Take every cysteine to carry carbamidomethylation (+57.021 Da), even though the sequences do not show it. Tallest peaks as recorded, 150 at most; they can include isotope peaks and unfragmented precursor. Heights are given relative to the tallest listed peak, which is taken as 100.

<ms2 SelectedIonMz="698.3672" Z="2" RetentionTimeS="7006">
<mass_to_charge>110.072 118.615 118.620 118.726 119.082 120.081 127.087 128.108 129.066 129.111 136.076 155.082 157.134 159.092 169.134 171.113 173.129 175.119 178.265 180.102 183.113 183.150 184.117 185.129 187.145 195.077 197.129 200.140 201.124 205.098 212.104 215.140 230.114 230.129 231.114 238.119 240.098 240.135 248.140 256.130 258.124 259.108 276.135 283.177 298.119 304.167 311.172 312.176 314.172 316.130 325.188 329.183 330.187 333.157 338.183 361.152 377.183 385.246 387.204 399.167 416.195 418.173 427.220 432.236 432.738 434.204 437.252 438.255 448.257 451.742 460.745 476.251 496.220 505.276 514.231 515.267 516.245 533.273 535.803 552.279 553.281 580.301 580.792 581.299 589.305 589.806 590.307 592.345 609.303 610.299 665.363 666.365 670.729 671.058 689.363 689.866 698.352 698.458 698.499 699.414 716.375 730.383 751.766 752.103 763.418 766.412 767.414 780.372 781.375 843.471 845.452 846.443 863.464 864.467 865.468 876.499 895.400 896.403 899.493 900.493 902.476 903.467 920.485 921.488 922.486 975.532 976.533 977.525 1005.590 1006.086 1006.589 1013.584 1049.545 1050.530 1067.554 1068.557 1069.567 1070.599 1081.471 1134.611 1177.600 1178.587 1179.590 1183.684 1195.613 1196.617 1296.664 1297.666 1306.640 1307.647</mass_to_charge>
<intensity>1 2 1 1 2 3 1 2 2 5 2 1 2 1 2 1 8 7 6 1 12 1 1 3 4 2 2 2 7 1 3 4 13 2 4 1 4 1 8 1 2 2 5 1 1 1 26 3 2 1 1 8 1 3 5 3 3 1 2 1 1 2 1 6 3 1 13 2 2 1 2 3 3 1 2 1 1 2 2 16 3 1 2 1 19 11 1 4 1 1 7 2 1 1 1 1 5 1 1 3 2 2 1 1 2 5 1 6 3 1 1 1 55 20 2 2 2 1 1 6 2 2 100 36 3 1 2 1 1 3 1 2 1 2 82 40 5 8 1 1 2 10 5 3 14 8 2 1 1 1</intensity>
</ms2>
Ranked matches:
  VTQFGPTIDVYR: near certain, 99%
Calculated mass: 1394.7194 Da; Precursor mass error: +0.3 ppm; Intensity explained: 80%; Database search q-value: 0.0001; Protein match: Probable sugar ABC transporter, ATP-binding protein (RHE_PB00020, Q2K1V0); Neutral mass: 1394.720 Da
Fragment matches: y1 = 175.12, y2 = 338.18, y3 = 437.25, y4 = 552.28, y5 = 665.36, y6 = 766.41, y7 = 863.46, y7++ = 432.24, y8 = 920.49, y8++ = 460.75, y9 = 1067.55, y10 = 1195.61, y11 = 1296.66, b2 = 201.12, b3 = 329.18, b4 = 476.25, b5 = 533.27, y7-H2O = 845.45, y7-NH3 = 846.44, y8-H2O = 902.48, y8-NH3 = 903.47, y8-H2O++ = 451.74, y9-H2O = 1049.55, y9-NH3 = 1050.53, y10-H2O = 1177.60, y10-NH3 = 1178.59, y10-H2O++ = 589.31, b2-H2O = 183.11, b3-H2O = 311.17, b5-H2O = 515.27, b5-NH3 = 516.25, a2 = 173.13, a4 = 448.26, a5 = 505.28, precursor-H2O++ = 689.36, internal GP-CO = 127.09, internal GP = 155.08, internal TI-CO = 187.15, internal TI-H2O = 197.13, internal FG = 205.10, internal TQ-H2O = 212.10, internal TI = 215.14, internal TQ = 230.11, internal GPT-H2O = 238.12, internal QF-CO = 248.14, internal GPT = 256.13, internal QF = 276.14, internal QFG = 333.16, internal TQF = 377.18, internal PTID = 427.22, internal TQFG = 434.20, imm. F = 120.08, imm. Y = 136.08, b2-H2O isotope = 184.12, b3-H2O isotope = 312.18, b3 isotope = 330.19, y7++ isotope = 432.74, y3 isotope = 438.26, y4 isotope = 553.28, y10-H2O++ isotope = 589.81, y10-H2O++ 2nd isotope = 590.31, y5 isotope = 666.37, precursor-H2O++ isotope = 689.87, y6 isotope = 767.41, y7 isotope = 864.47, y7 2nd isotope = 865.47, y8 isotope = 921.49, y8 2nd isotope = 922.49, y9 isotope = 1068.56, y9 2nd isotope = 1069.57, y10-NH3 isotope = 1179.59, y10 isotope = 1196.62, y11 isotope = 1297.67

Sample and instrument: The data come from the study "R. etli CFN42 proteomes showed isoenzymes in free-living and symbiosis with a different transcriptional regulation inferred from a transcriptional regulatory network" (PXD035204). The material is from Rhizobium etli CFN 42. The sample: strain: CFN42; material: free-living cells; setting: free-living culture; time: 6 h growth; medium: minimal medium with ammonium chloride and succinate. The digesting enzyme was trypsin. Instrument used: LTQ. Fragmentation used: HCD.